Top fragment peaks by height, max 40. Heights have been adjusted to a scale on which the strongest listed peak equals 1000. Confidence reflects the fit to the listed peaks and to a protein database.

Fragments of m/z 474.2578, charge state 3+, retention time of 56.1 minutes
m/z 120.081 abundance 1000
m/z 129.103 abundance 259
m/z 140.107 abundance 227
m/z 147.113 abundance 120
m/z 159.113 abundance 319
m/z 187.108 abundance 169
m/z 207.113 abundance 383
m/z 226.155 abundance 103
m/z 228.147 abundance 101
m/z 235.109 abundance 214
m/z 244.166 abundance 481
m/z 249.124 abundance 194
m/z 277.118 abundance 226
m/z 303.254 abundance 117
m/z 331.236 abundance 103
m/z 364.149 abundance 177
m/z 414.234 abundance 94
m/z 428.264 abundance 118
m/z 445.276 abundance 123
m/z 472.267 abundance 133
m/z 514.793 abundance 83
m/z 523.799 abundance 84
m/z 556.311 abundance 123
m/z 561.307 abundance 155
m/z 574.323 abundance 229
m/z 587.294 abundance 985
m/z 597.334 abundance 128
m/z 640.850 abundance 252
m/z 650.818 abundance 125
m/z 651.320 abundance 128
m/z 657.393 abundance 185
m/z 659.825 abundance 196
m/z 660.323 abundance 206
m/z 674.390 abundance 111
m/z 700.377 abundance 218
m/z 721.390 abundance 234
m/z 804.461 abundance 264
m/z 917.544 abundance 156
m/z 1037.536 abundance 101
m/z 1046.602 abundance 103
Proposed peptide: RAPFDLFENK(prop)K, probability 90%
Modified residues: propionylation on K10
Elemental formula: C66H101N17O18
Mass error: +0.4 ppm
Intensity explained: 42%
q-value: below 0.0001
Observed mass: 1419.752 Da
Labelled peaks:
* 120.081 = Imm-F
* 129.103 = y1-H2O
* 147.113 = y1
* 228.147 = b2
* 331.236 = y2
* 445.276 = y3
* 472.267 = b4
* 556.311 = y4-H2O
* 574.323 = y4
* 587.294 = b5
* 700.377 = b6
* 721.390 = y5

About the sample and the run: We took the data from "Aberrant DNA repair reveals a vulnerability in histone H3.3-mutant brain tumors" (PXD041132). Species of origin: Homo sapiens. Experimental condition: strain: U2OS; material: cells (histone gel bands from total extract). Digestion enzyme: trypsin. Setup: Q Exactive HF, HCD.